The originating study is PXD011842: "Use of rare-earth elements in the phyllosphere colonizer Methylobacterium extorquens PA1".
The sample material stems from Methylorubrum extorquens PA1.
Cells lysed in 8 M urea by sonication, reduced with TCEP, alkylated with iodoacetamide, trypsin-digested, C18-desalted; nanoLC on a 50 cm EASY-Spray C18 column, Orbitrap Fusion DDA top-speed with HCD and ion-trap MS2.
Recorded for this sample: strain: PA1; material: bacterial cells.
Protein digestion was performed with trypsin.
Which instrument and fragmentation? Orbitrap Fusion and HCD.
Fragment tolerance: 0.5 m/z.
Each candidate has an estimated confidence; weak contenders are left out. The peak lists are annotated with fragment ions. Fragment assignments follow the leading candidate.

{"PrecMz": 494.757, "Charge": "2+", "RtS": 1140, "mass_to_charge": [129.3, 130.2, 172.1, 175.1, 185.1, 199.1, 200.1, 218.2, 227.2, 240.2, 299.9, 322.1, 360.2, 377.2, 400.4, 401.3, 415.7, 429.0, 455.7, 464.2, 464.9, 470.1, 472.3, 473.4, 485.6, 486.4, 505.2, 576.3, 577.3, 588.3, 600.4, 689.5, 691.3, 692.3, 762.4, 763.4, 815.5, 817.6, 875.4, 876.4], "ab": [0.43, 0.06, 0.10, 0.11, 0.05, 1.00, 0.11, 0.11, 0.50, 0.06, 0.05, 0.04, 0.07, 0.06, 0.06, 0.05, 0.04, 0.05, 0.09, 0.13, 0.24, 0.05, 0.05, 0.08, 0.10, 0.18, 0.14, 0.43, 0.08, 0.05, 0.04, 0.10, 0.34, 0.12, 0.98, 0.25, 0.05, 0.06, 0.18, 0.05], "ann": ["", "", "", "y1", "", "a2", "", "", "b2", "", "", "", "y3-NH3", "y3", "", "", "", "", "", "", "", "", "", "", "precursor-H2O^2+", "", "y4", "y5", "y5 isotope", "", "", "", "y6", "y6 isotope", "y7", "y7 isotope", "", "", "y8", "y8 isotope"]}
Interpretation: ILADAQSDR (99%)
Modified residues: none; Chemical formula: C40H69N13O16; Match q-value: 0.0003; Species: Methylorubrum extorquens; Observed mass: 987.499 Da; Stretches of unproven order: S7-D8